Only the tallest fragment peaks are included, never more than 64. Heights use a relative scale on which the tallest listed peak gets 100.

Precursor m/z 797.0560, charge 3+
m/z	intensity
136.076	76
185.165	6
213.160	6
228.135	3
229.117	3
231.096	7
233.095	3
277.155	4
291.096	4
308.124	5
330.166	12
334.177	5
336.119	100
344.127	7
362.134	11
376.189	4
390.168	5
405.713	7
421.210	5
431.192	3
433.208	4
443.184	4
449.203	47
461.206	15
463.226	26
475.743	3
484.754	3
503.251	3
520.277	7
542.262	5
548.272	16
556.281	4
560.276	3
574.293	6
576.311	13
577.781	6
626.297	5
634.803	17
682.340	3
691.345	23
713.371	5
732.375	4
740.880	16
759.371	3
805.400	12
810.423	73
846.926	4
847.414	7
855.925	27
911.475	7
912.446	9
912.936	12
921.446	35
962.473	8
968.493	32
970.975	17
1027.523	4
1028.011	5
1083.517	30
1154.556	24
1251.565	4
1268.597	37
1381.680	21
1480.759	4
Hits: {"DGYLVMTEVLNADGTPHLSNSR": "99%"}
Modifications: none
Formula: C101H161N29O36S
Monoisotopic mass: 2388.1380 Da
Error: +3.4 ppm
Share of listed intensity explained: 92%
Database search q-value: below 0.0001
Protein: Glutamine synthetase (Celly_2396, F0RH09)
Measured neutral mass: 2388.146 Da
Order not shown by the fragments: D1-Y3, S19-R22
Explained peaks: y4 at 463.226, y5 at 576.311, y6 at 713.371, y7 at 810.423, y7++ at 405.713, y8 at 911.475, y9 at 968.493, y9++ at 484.754, y10 at 1083.517, y10++ at 542.262, y11 at 1154.556, y11++ at 577.781, y12 at 1268.597, y12++ at 634.803, y13 at 1381.680, y13++ at 691.345, y14 at 1480.759, y14++ at 740.880, y15++ at 805.400, y16++ at 855.925, y17++ at 921.446, y18++ at 970.975, y19++ at 1027.523, b3 at 336.119, b4 at 449.203, b5 at 548.272, y9-H2O++ at 475.743, y12-NH3 at 1251.565, y13-H2O++ at 682.340, y16-H2O++ at 846.926, y16-NH3++ at 847.414, y17-H2O++ at 912.446, y17-NH3++ at 912.936, y18-NH3++ at 962.473, b4-H2O at 431.192, a3 at 308.124, a4 at 421.210, a5 at 520.277, int. LV-CO at 185.165, int. LV at 213.160, int. LN at 228.135, int. EV at 229.117, int. TE at 231.096, int. MT at 233.095, int. YL at 277.155, int. TEV at 330.166, int. GYL at 334.177, int. VMTE at 461.206, immonium Y at 136.076

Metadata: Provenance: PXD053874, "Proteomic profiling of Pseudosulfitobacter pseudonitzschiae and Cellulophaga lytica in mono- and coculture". Species listed for the study: Cellulophaga lytica and Pseudosulfitobacter pseudonitzschiae. Sample details: material: cells from agar colonies; medium: RMAR agar (1.2% agar). Proteins were proteolysed with trypsin. Which instrument and fragmentation? Orbitrap Exploris 480 and HCD.